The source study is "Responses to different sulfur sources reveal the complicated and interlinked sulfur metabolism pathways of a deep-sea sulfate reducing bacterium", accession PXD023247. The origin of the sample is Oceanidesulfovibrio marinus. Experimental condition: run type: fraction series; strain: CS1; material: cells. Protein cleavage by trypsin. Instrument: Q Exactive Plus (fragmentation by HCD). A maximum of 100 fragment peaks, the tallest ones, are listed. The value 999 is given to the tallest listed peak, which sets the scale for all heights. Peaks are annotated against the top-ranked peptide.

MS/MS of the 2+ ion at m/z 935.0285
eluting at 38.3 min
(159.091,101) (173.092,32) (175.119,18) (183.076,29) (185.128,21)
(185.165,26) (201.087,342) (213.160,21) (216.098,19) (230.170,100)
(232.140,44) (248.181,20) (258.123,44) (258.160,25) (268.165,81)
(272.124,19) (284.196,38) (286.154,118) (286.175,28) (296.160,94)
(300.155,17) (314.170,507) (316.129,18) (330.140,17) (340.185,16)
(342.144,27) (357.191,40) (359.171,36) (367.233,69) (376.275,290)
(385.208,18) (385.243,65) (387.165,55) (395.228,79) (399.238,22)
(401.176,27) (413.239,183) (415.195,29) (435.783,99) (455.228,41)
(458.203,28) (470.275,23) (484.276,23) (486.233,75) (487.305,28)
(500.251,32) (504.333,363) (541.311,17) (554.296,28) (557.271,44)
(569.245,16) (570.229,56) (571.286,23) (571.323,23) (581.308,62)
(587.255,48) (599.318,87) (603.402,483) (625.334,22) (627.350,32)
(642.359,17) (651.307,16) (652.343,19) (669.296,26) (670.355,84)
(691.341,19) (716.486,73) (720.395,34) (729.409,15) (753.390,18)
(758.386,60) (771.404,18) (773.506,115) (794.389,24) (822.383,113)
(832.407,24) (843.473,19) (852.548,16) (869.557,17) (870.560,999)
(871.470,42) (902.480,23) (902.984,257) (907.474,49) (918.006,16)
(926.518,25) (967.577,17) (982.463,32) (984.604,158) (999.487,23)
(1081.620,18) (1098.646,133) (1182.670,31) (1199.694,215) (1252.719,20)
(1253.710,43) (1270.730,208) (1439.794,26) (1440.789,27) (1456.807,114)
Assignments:
376.275 y1
504.333 y2
603.402 y3
716.486 y4
773.506 y5
870.560 y6
984.604 y7
1098.646 y8
1199.694 y9
1270.730 y10
1456.807 y11
201.087 b2
314.170 b3
413.239 b4
599.318 b5
670.355 b6
771.404 b7
999.487 b9
487.305 y2-NH3
967.577 y7-NH3
1081.620 y8-NH3
541.311 y8-NH3++
1182.670 y9-NH3
1252.719 y10-H2O
1253.710 y10-NH3
627.350 y10-NH3++
1439.794 y11-NH3
720.395 y11-NH3++
183.076 b2-H2O
296.160 b3-H2O
395.228 b4-H2O
581.308 b5-H2O
652.343 b6-H2O
753.390 b7-H2O
982.463 b9-NH3
173.092 a2
286.175 a3
385.243 a4
571.323 a5
642.359 a6
926.518 parent-NH3++
185.128 internal-AI
185.165 internal-IV-CO
213.160 internal-IV
216.098 internal-TN
258.123 internal-WA
258.160 internal-VW-CO
268.165 internal-PGI
284.196 internal-AIV
286.154 internal-VW
330.140 internal-TNN
357.191 internal-VWA
359.171 internal-WAT
367.233 internal-PGIV
399.238 internal-IVW
401.176 internal-ATNN
470.275 internal-AIVW
159.091 imm(W)
230.170 tag ion
1440.789 y11-NH3 13C
Top candidate: EAIVWATNNPGIVQK(+229.16) (near certain, 99%)
Chemical formula: C82[13C]4H138N21[15N]O24
Calculated monoisotopic mass: 1868.0359 Da
Mass error: +3.5 ppm
Share of listed intensity explained: 80%
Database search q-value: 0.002
Source protein: ABC transporter substrate-binding protein (DQK91_19555, A0A6P1ZEQ2)
Order not fixed by the main ion series: E1-A2